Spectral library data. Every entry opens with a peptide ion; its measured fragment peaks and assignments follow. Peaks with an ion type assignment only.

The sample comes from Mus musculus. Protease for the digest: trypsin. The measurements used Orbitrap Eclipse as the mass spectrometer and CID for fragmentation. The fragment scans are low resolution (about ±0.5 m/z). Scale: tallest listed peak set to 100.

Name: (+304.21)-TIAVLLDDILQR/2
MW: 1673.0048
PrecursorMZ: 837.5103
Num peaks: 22
406.32 17 b1+
519.36 16 b2+
529.35 100 y4+
590.39 41 b3+
644.38 57 y5+
689.45 51 b4+
690.29 10 b4+ isotope
759.37 13 y6+
802.50 49 b5+
828.50 40 prec-H2O++
872.46 21 y7+
915.47 8 b6+
985.66 38 y8+
1030.61 56 b7+
1084.58 34 y9+
1145.64 98 b8+
1155.55 48 y10+
1258.69 18 b9+
1268.74 37 y11+
1269.57 8 y11+ isotope
1371.76 18 b10+
1499.85 14 b11+
Probability: 0.99

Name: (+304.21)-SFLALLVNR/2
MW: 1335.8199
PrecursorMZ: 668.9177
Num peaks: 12
392.24 30 b1+
501.41 17 y4+
539.32 21 b2+
652.49 24 b3+
660.02 67 prec-H2O++
685.57 24 y6+
836.58 100 b5+
945.59 65 y8+
949.60 97 b6+
1048.73 47 b7+
1162.70 38 b8+
1163.62 22 b8+ isotope
Probability: 0.99

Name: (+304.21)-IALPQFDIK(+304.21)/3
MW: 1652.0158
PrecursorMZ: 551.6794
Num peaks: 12
404.83 2 y4-H2O++
414.15 21 b5++ or y4++
451.49 68 y1+
488.15 48 b6++
526.62 22 y6++
602.36 100 b3+
679.42 12 y3+
826.49 5 y4+
827.49 11 b5+
828.56 2 b5+ isotope
1089.60 8 b7+
1090.54 2 b7+ isotope
Probability: 0.99

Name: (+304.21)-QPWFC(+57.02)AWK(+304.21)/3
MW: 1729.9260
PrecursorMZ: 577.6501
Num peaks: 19
319.40 15 y2++
354.76 5 y3++
432.31 14 b4++
435.01 24 y4++
451.45 100 y1+
452.38 18 y1+ isotope
502.27 23 a2+
508.35 10 y5++
512.58 32 b5++
548.16 75 b6++
637.36 51 y2+
638.46 27 y2+ isotope
641.16 90 b7++
708.47 12 y3+
716.42 11 b3+
717.33 3 b3+ isotope
863.46 11 b4+
1023.51 4 b5+
1094.45 20 b6+
Probability: 0.99

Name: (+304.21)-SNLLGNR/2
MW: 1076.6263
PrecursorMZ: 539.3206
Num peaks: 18
175.09 13 y1+
230.19 14 y4++
329.18 16 y3-NH3+
346.21 11 y3+
392.30 12 b1+
442.34 9 y4-NH3+
459.37 12 y4+
506.43 23 b2+
530.27 100 prec-H2O++
572.38 13 y5+
619.47 58 b3+
686.47 11 y6+
732.50 94 b4+
733.39 14 b4+ isotope
789.52 34 b5+
790.38 5 b5+ isotope
903.55 68 b6+
904.49 16 b6+ isotope
Probability: 0.99

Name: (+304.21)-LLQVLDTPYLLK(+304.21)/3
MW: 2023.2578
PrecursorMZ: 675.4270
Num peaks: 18
451.45 100 y1+
469.38 28 y5++
519.78 7 y6++
544.25 25 b7++
564.58 59 y2+
631.61 9 a3+
665.46 9 b9-H2O++
721.84 9 b10-H2O++
731.03 77 b10++
740.46 5 b4-H2O+
758.46 7 b4+
787.47 70 b11++
840.69 5 y4+
871.61 15 b5+
937.55 15 y5+
986.62 7 b6+
1087.59 30 b7+
1088.56 7 b7+ isotope
Probability: 0.99